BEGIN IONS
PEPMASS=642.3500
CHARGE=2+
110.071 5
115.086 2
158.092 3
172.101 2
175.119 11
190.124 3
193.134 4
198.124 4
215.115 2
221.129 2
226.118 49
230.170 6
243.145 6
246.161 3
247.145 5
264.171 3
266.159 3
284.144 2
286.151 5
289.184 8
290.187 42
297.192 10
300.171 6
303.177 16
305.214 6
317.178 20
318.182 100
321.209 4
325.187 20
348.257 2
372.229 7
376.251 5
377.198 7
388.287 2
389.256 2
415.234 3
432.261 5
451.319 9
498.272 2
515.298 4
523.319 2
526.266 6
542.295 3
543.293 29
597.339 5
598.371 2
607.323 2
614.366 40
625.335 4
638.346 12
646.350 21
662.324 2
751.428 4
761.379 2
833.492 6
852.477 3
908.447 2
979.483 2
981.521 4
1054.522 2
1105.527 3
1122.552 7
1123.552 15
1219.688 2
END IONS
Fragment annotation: 158.092 y1-NH3 | 175.119 y1 | 286.151 y2-NH3 | 303.177 y2 | 305.214 tag ion | 348.257 a1 | 376.251 b1 | 523.319 b2 | 638.346 b3 | 646.350 y5 | 751.428 b4 | 761.379 y6 | 852.477 b5 | 908.447 y7 | 981.521 b6
Shortlist: {"[+304.2071]-AFDLTEQR": "firm, 99%"}
Formula: C50[13C]7H91N13[15N]2O18; Monoisotopic mass: 1282.6842 Da; Mass error: +1.0 ppm; Explained intensity: 17%; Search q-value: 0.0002; From protein: Serine/threonine-protein kinase tousled-like 2 (Tlk2, O55047); Residues: 425-432

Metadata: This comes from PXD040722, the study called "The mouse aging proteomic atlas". The analysed material came from Mus musculus. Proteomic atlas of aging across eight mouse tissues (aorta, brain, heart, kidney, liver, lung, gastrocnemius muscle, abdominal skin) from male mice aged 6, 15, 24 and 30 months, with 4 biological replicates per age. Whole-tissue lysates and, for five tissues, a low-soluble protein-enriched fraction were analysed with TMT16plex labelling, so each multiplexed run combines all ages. Peptides were produced with trypsin as the protease. The mass spectrometer used for acquisition was Orbitrap Fusion Lumos.